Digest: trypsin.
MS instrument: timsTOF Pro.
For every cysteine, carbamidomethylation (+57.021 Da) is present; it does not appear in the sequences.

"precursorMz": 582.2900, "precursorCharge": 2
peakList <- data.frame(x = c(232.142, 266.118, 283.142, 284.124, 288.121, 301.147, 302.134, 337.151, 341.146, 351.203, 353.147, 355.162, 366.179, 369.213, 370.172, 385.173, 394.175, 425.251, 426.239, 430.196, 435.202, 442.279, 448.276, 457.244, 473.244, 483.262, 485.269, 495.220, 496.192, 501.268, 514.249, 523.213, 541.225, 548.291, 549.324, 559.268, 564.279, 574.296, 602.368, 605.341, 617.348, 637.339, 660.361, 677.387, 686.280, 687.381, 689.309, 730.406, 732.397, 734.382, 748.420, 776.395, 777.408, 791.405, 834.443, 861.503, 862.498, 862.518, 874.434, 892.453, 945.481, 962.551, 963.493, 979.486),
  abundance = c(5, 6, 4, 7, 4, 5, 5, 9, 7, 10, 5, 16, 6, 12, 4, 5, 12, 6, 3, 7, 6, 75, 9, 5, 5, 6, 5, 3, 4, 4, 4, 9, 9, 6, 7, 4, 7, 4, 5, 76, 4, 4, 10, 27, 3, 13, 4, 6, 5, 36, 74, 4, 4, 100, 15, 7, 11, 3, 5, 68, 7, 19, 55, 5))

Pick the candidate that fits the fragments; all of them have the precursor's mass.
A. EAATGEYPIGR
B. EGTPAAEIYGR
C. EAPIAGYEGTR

Pick A, EAATGEYPIGR.

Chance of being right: 99%
Annotation:
232.142: y2
442.279: y4
605.341: y5
734.382: y6
791.405: y7
892.453: y8
963.493: y9
430.196: b5
425.251: y4-NH3
874.434: y8-H2O
945.481: y9-H2O
473.244: y9-H2O^2
355.162: b4-H2O
541.225: b6-H2O
288.121: TGE internal